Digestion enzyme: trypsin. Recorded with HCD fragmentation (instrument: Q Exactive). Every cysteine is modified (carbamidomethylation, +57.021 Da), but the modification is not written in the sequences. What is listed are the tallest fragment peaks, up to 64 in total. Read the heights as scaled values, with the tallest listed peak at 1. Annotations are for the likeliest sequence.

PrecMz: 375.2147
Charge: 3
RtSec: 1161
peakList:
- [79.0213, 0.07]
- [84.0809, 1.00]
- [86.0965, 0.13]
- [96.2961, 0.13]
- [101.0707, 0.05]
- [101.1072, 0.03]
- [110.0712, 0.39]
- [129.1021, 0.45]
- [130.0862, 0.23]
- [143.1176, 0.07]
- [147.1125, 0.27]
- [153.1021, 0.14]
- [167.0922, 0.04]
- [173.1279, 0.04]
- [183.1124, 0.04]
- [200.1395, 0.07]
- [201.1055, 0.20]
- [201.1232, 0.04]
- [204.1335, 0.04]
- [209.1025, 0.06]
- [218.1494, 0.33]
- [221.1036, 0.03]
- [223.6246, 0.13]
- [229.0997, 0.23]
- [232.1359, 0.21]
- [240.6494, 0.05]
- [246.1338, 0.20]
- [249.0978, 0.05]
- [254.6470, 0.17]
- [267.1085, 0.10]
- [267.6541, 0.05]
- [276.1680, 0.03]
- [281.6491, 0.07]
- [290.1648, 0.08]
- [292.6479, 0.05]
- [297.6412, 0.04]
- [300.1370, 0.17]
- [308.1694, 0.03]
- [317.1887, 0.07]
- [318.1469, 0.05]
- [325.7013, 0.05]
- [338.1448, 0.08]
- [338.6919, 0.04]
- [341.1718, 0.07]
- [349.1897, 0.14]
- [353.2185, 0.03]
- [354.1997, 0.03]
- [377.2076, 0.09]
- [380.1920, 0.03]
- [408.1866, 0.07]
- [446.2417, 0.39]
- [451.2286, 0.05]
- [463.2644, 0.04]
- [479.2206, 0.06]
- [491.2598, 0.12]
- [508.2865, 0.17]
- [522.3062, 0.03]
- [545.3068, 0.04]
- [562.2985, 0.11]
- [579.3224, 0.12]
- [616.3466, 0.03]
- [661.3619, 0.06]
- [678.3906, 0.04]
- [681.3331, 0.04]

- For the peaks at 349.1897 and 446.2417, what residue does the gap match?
  The interval measures 97.0520 and matches proline (P), residue mass 97.0528.

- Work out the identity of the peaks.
  147.1125 y1 +K, 218.1494 y2 +A, 349.1897 y3 +M, 446.2417 y4 +P, 223.6246 y4²⁺, 545.3068 y5 +V, 616.3466 y6 +A, 377.2076 y7²⁺ +H, 508.2865 b4, 254.6470 b4²⁺, 579.3224 b5 +A, 290.1648 b5²⁺, 678.3906 b6 +V, 129.1021 y1-H2O, 130.0862 y1-NH3, 200.1395 y2-H2O, 201.1232 y2-NH3, 353.2185 b3-H2O, 354.1997 b3-NH3, 491.2598 b4-NH3, 246.1338 b4-NH3²⁺, 562.2985 b5-NH3, 281.6491 b5-NH3²⁺, 661.3619 b6-NH3, 101.1072 a1, 201.1055 int(PM-CO), 209.1025 int(HA), 229.0997 int(PM), 249.0978 int(EH-H2O), 267.1085 int(EH), 300.1370 int(PMA), 308.1694 int(HAV), 338.1448 int(EHA), 380.1920 int(LEH), 451.2286 int(LEHA), 84.0809 immonium K-NH3, 86.0965 immonium L/I, 110.0712 immonium H

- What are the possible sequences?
  KLEHAVPMAK
How sure: 0.99

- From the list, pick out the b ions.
  b4, b5 and b6.